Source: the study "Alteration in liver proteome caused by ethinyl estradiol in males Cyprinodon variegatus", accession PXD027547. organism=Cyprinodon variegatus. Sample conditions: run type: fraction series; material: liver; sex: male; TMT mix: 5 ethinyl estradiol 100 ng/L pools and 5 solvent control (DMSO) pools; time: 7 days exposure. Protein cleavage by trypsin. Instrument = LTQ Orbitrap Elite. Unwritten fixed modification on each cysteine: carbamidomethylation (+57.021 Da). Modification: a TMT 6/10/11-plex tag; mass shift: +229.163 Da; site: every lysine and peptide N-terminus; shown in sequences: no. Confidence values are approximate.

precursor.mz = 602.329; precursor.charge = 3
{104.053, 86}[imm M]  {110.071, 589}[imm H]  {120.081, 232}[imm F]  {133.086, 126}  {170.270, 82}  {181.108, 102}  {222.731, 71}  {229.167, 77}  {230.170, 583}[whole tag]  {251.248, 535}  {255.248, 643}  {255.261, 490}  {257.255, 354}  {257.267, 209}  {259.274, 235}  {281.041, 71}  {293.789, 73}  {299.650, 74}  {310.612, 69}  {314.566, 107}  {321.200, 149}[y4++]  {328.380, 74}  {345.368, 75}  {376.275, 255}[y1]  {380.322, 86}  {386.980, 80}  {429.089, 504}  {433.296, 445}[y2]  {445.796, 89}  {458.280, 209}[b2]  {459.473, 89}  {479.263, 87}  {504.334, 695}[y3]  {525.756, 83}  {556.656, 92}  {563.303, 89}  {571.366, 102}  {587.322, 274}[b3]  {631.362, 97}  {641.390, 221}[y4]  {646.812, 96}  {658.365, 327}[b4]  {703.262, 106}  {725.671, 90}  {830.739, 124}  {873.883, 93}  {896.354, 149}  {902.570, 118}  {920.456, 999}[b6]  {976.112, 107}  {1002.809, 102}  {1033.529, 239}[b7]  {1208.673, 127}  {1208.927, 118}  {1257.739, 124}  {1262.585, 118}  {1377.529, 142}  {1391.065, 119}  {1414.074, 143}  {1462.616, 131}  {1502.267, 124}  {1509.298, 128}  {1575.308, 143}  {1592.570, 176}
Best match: IN[+0.9840]EAFDLMHAGK
Assignment confidence: firm, 98%
Other candidates: none close
Modified residues: deamidation on N2
Molecular formula: C75[13C]8H131N17[15N]2O23S
Monoisotopic mass: 1803.9595 Da
Intensity explained: 42%
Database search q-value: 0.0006
Protein match: S-(hydroxymethyl)glutathione dehydrogenase (A0A3Q2DLU3)
Protein positions: 357-368
Protein's organism: Cyprinodon variegatus
Residues the ladder does not order: I1-N2, F5-D6